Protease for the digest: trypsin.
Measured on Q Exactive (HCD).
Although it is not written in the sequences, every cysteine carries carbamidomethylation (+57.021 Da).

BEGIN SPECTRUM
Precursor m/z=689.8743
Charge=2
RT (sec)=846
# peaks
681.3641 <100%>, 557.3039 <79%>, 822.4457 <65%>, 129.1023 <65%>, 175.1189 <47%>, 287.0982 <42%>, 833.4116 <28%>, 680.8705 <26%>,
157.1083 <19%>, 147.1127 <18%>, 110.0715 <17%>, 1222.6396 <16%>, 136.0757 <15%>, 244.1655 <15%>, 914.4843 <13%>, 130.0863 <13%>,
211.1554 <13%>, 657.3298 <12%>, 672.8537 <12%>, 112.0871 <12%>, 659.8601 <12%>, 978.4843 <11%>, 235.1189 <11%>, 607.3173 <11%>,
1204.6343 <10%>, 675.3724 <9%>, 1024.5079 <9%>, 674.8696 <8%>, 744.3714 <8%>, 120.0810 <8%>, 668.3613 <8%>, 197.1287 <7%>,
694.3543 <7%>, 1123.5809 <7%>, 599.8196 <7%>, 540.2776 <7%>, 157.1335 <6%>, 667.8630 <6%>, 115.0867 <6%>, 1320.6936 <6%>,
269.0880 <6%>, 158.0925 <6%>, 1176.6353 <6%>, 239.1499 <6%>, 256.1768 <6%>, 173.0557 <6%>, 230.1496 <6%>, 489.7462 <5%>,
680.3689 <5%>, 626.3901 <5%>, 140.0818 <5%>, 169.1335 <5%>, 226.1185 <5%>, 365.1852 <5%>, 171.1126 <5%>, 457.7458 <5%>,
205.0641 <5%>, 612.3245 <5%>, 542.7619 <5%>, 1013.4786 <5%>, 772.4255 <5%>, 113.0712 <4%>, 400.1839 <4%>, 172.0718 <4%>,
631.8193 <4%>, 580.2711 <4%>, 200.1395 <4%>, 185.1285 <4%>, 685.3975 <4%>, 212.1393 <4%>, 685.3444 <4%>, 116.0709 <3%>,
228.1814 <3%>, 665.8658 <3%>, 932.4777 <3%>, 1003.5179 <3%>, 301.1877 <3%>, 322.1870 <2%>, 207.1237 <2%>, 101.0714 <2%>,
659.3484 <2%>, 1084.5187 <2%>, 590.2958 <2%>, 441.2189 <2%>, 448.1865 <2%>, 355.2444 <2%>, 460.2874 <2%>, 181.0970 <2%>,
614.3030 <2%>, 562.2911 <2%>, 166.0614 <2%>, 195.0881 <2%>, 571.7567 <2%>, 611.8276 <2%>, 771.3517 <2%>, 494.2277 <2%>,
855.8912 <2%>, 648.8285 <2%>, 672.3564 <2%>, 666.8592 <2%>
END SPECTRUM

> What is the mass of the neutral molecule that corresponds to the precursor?
First m/z − 1.00728, then × 2: 1377.734 Da.

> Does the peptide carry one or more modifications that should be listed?
No modifications to list.

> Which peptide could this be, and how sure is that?
#1 RVVSDKSPTSFR, probability 99%

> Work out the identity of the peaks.
175.1189 is y1 +R | 322.1870 is y2 +F | 607.3173 is y5 +PTS | 694.3543 is y6 +S | 822.4457 is y7 +K | 1024.5079 is y9 +SD | 1123.5809 is y10 +V | 562.2911 is y10(2+) | 1222.6396 is y11 +V | 611.8276 is y11(2+) | 256.1768 is b2 +RV | 355.2444 is b3 +V | 557.3039 is b5 +SD | 685.3975 is b6 +K | 772.4255 is b7 +S | 1204.6343 is b11 | 157.1083 is y1-H2O | 158.0925 is y1-NH3 | 590.2958 is y5-NH3 | 239.1499 is b2-NH3 | 540.2776 is b5-NH3 | 228.1814 is a2 | 1176.6353 is a11 | 680.8705 is precursor-H2O(2+) | 681.3641 is precursor-NH3(2+) | 112.0871 is immonium R-NH3 | 120.0810 is immonium F